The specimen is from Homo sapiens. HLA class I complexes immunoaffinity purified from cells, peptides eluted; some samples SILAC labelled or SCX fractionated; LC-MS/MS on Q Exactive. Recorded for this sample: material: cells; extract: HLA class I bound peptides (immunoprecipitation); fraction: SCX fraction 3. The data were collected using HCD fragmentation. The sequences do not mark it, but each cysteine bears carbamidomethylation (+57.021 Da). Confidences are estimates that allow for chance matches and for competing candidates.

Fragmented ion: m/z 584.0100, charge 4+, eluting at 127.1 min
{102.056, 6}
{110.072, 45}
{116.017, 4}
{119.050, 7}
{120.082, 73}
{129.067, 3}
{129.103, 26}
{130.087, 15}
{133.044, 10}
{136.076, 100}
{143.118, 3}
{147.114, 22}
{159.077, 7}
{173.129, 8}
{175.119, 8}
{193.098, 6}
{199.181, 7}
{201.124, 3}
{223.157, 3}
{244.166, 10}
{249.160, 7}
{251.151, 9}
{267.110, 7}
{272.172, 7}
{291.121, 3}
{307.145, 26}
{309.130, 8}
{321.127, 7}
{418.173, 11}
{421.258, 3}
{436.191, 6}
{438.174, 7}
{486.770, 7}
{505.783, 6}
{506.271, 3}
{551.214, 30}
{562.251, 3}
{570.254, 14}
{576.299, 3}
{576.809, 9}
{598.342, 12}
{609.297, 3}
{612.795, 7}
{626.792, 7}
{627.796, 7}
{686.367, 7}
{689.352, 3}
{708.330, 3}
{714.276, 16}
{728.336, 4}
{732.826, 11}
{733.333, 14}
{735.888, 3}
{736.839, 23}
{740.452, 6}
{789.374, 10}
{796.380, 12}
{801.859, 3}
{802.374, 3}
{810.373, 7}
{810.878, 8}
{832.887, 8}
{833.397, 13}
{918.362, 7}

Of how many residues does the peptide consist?
Peptide length = 19 residues.

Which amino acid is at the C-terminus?
Lysine [K].

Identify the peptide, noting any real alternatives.
GNHECASINRIYGFYDECK
Match confidence: 99%

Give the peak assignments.
| m/z | ion |
|---|---|
| 102.056 | E immonium |
| 110.072 | H immonium |
| 120.082 | F immonium |
| 129.103 | y1-H2O |
| 130.087 | y1-NH3 |
| 133.044 | C(cam) immonium |
| 136.076 | Y immonium |
| 147.114 | y1 |
| 159.077 | int(AS) |
| 173.129 | int(SI-CO) |
| 201.124 | int(SI) |
| 267.110 | y4-H2O++ |
| 291.121 | b3-H2O |
| 307.145 | y2 |
| 309.130 | b3 |
| 418.173 | y3-H2O |
| 436.191 | y3 |
| 438.174 | b4 |
| 551.214 | y4 |
| 570.254 | b10++ |
| 626.792 | b11++ |
| 708.330 | b12++ |
| 714.276 | y5 |
| 728.336 | b13-NH3++ |
| 732.826 | y11++ |
| 733.333 | y11++ 13C |
| 736.839 | b13++ |
| 789.374 | y12++ |
| 801.859 | b14-NH3++ |
| 810.373 | b14++ |
| 810.878 | b14++ 13C |
| 832.887 | y13++ |
| 918.362 | y7 |